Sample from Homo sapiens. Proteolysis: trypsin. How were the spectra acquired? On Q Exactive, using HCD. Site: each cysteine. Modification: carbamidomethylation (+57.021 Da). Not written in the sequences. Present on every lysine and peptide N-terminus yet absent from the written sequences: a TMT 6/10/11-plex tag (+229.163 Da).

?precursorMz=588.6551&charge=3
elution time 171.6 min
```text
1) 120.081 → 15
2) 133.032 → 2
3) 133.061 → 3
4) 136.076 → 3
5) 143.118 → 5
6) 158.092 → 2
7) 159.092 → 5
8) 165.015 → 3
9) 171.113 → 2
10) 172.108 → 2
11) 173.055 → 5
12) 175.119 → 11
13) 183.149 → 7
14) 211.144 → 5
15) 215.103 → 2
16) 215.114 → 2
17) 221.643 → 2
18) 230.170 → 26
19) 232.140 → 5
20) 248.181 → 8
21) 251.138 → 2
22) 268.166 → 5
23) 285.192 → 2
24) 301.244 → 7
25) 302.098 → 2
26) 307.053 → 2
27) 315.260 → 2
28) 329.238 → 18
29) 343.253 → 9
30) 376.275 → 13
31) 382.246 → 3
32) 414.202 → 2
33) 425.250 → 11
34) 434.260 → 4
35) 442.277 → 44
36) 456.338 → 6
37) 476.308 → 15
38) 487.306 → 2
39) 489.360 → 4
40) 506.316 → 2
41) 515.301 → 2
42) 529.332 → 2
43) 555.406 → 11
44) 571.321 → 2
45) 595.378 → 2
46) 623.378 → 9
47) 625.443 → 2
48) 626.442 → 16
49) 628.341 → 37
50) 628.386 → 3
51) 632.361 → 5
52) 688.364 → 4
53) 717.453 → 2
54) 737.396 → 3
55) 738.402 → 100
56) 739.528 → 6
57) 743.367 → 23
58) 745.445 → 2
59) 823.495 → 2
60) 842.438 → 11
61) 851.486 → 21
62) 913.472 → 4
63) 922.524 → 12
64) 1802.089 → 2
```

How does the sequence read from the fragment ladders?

With m/z 588.6551 and charge 3+, the precursor has a neutral mass of 1762.943 Da.

y series, reading in from the C-terminus, initial value water plus a proton (19.018):
y1 175.119: +156.101 = R
y2 232.140: +57.021 = G
y4 442.277: +210.137 = a gap that fits L/I + P (order open)
y5 571.321: +129.044 = E
y6 628.341: +57.020 = G
y7 743.367: +115.026 = D
y8 842.438: +99.071 = V
y9 913.472: +71.034 = A
Final y -> MH+: 850.48 = unidentified residues

b ladder (N-terminus first), start = proton (1.007):
b1 329.238: +328.231 = V with the terminal +229.16
b2 476.308: +147.070 = F
b3 623.378: +147.070 = F
b4 738.402: +115.024 = D
b5 851.486: +113.084 = L/I
b6 922.524: +71.038 = A

Putting the steps together: VFFDLAVDGE<210.137>GR. This is not a full sequence. I and L are not distinguished.

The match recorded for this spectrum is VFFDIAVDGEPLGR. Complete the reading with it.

- PL: calculated 210.137, observed 210.137
Calculated mass 1762.946 Da; observed 1762.943 Da.

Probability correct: 0.99
Peak assignments:
175.119,y1
232.140,y2
442.277,y4
221.643,y4++
571.321,y5
628.341,y6
743.367,y7
842.438,y8
913.472,y9
329.238,b1
476.308,b2
623.378,b3
738.402,b4
851.486,b5
922.524,b6
158.092,y1-NH3
215.114,y2-NH3
425.250,y4-NH3
301.244,a1
595.378,a3
823.495,a5
143.118,internal-AV-CO
171.113,internal-AV
173.055,internal-DG
183.149,internal-PL-CO
211.144,internal-PL
215.103,internal-VD
268.166,internal-PLG
302.098,internal-DGE
120.081,immonium F
230.170,whole tag